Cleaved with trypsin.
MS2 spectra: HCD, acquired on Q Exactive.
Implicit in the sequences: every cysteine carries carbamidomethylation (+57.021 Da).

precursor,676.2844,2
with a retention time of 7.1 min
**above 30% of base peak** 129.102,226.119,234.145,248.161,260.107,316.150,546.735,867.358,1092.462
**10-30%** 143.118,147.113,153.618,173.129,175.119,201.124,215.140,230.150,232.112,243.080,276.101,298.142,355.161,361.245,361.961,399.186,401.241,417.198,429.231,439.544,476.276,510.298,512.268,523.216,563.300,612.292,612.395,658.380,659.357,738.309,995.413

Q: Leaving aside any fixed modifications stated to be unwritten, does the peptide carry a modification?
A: No reportable modification.

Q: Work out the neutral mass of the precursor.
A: The expression (m/z − 1.00728) × 2 evaluates to 1350.554 Da.

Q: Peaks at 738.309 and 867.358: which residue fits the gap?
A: The match is glutamate (E): gap 129.049, residue mass 129.043.

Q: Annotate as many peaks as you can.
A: 147.113 y1+, 234.145 y2+, 523.216 y4+, 738.309 y6+, 867.358 y7+, 995.413 y8+, 1092.462 y9+, 546.735 y9++, 260.107 b2+, 129.102 y1-H2O+, 232.112 a2+, 355.161 internal-PQE

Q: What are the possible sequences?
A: VCPQESQCESK - 99%

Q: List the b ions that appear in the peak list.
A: b2.

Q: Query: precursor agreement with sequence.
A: The deviation from the calculated m/z of 676.2845 is -0.1 ppm.